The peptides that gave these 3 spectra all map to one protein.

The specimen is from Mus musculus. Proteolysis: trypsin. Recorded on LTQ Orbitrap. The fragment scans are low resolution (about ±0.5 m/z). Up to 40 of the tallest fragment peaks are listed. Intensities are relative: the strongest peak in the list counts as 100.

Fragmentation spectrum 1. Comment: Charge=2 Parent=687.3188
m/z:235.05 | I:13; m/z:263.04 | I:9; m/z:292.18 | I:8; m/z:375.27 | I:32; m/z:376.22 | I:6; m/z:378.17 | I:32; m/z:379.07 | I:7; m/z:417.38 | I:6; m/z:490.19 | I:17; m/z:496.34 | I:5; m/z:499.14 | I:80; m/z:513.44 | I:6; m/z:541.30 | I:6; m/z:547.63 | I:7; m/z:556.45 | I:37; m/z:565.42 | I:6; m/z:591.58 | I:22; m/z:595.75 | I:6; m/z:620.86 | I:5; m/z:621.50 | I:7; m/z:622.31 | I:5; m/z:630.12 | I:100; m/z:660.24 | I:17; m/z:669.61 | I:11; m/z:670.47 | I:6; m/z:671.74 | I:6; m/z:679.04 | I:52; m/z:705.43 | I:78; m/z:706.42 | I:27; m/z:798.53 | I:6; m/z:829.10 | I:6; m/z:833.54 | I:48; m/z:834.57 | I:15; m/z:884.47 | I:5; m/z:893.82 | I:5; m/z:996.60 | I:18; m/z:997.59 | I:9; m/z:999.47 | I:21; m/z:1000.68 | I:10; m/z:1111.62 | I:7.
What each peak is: {"375.27": "y3+ +TVR", "490.19": "y4+ +D", "705.43": "y6+ +NT", "833.54": "y7+ +K", "417.38": "y7++", "996.60": "y8+ +Y", "499.14": "y8++", "1111.62": "y9+ +D", "556.45": "y9++", "630.12": "y10++ +F", "263.04": "b2+ +DF", "378.17": "b3+ +D", "541.30": "b4+ +Y", "884.47": "b7+ +KNT", "999.47": "b8+ +D", "620.86": "y10-H2O++", "235.05": "a2+", "591.58": "y5+ or b10-H2O++", "376.22": "y3+ 13C", "379.07": "b3+ 13C", "706.42": "y6+ 13C", "834.57": "y7+ 13C", "997.59": "y8+ 13C"}
Rank 1: DFDYKNTDTVR [high, 99%]

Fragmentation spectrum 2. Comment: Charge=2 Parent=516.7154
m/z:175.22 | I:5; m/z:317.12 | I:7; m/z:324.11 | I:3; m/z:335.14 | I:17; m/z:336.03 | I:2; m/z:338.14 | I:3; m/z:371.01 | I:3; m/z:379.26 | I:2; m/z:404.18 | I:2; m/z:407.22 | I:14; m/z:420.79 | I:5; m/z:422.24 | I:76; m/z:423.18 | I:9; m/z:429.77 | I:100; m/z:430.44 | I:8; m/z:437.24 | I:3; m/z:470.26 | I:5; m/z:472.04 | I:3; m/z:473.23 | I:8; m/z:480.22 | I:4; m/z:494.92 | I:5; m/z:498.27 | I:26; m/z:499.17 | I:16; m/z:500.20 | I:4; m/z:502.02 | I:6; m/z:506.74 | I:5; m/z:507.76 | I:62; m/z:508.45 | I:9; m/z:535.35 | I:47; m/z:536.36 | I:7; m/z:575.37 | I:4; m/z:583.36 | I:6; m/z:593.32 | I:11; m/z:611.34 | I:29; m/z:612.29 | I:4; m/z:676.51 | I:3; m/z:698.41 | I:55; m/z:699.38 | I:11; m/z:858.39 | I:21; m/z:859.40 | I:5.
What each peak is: {"422.24": "y3+ +SC(cam)R", "535.35": "y4+ +I", "698.41": "y5+ +Y", "429.77": "y6++ +C(cam)", "473.23": "y7++ +S", "498.27": "b4+", "611.34": "b5+ +I", "404.18": "y3-H2O+", "317.12": "b3-H2O+", "480.22": "b4-H2O+", "593.32": "b5-H2O+", "470.26": "a4+", "583.36": "a5+", "335.14": "b3+ or y2+", "858.39": "b7+ or y6+", "507.76": "parent-H2O++", "423.18": "y3+ 13C", "536.36": "y4+ 13C", "612.29": "b5+ 13C", "699.38": "y5+ 13C"}
Rank 1: SSC(cam)YISC(cam)R [high, 99%]

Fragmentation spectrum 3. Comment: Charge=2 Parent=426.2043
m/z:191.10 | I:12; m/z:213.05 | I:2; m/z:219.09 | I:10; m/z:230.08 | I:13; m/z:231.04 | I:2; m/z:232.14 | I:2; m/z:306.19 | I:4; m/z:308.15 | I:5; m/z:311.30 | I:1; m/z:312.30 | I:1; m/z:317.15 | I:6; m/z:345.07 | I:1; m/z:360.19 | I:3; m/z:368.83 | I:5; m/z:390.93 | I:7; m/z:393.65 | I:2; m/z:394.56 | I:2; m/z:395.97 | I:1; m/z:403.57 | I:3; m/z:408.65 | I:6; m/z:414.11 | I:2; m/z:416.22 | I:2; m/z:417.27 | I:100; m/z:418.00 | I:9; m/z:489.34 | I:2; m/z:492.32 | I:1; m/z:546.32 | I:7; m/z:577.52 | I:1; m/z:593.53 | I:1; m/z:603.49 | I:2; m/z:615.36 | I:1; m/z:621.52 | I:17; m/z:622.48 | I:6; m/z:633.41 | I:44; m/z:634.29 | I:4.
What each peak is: {"360.19": "y3+ +QGR", "546.32": "y5+ +GE", "633.41": "y6+ +S", "317.15": "y6++", "390.93": "y7++ +F", "219.09": "b2+ +AF", "306.19": "b3+ +S", "308.15": "y6-H2O++", "191.10": "a2+", "417.27": "parent-H2O++", "418.00": "parent-NH3++", "634.29": "y6+ 13C"}
Rank 1: AFSGEQGR [high, 99%]

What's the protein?
Probable helicase senataxin (Setx, A2AKX3).